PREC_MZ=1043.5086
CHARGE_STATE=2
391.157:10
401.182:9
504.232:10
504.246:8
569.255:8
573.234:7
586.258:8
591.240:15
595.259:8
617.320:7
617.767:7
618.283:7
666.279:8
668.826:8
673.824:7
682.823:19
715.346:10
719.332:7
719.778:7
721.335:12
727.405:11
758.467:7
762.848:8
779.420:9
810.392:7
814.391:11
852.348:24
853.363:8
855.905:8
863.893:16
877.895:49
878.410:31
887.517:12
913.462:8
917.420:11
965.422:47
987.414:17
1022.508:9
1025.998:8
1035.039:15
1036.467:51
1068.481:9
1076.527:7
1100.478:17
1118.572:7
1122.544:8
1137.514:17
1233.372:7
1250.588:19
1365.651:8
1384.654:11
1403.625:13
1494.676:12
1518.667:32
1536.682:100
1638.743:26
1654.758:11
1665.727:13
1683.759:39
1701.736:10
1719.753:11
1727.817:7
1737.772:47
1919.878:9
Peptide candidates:
1) DQSPASHEIATNLGDFAISL, 85%
2) anything else, 15%
Formula: C90H140N24O33 | Precursor error: +0.6 ppm | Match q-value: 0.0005 | Measured neutral mass: 2085.003 Da | Order taken from the database: D1-S6, H7-E8, N12-L13, G14-D15, I18-L20
Explained peaks: 1536.682 -> b15; 1036.467 -> b10; 877.895 -> b17 2+; 965.422 -> b9; 1737.772 -> b17-NH3; 1683.759 -> b16; 1518.667 -> b15-H2O; 852.348 -> b8; 682.823 -> b13 2+; 1137.514 -> b11; 1665.727 -> b16-H2O; 391.157 -> internal-GDFA; 569.255 -> b11 2+; 913.462 -> y18-NH3 2+; 586.258 -> b6; 617.767 -> b12-NH3 2+; 673.824 -> b13-H2O 2+

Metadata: Source species: Mus musculus. Digestion: trypsin. Source instrument: timsTOF Pro. These are deconvoluted peaks, so an ion of higher charge, the precursor included, can appear at its 1+ m/z.